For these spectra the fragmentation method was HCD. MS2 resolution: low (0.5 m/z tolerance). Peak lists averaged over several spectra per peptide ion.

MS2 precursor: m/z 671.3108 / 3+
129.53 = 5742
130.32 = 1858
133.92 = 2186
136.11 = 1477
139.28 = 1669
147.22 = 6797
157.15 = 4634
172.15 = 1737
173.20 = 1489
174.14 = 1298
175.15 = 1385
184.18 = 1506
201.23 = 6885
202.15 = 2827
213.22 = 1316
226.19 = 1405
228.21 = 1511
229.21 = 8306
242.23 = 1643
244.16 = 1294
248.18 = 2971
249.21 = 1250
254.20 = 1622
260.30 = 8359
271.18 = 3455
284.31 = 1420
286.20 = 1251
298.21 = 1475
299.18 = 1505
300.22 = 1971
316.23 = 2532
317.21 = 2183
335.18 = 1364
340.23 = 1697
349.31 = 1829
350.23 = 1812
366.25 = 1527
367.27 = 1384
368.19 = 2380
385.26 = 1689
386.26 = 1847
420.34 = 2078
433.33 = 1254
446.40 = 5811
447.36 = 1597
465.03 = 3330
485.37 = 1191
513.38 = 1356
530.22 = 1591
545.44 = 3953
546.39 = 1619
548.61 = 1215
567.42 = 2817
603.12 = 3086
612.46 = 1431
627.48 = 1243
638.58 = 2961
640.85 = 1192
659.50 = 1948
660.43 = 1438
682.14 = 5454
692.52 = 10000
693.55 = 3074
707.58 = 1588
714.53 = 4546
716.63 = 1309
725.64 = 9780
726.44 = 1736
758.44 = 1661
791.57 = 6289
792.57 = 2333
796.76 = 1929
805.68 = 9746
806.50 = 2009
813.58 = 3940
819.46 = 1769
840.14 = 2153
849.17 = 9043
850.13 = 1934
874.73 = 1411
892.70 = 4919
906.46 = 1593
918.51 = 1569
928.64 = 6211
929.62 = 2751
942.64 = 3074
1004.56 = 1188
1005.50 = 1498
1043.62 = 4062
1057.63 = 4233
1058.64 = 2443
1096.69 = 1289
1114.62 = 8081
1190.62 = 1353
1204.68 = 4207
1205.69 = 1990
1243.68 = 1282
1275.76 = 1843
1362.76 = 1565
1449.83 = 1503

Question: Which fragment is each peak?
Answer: 147.22 y1 +K; 260.30 y2 +I; 446.40 y4 +GE; 545.44 y5 +V; 692.52 y6 +F; 791.57 y7 +V; 928.64 y8 +H; 465.03 y8++; 1057.63 y9 +E; 1204.68 y10 +F; 603.12 y10++; 1275.76 y11 +A; 638.58 y11++; 1362.76 y12 +S; 682.14 y12++; 1449.83 y13 +S; 725.64 y13++; 805.68 y14++ +C(+57.02); 849.17 y15++ +S; 892.70 y16++ +S; 229.21 b3 +GGN; 316.23 b4 +S; 298.21 b4-H2O; 299.18 b4-NH3; 385.26 b5-H2O; 386.26 b5-NH3; 201.23 a3; 447.36 y4 iso1; 546.39 y5 iso1; 693.55 y6 iso1; 792.57 y7 iso1; 929.62 y8 iso1; 1058.64 y9 iso1; 1205.69 y10 iso1

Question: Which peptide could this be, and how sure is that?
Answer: {"GGNSSC(+57.02)SSAFEHVFVGEIK": 0.99}

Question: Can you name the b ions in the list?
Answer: b3 and b4.

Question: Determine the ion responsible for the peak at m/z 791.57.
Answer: m/z: 791.57 | Ion: y7 | Description: the last 7 residues (VFVGEIK), charge 1+

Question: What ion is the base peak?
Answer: At m/z 692.52 the ion is y6, which denotes the last 6 residues (FVGEIK), charge 1+.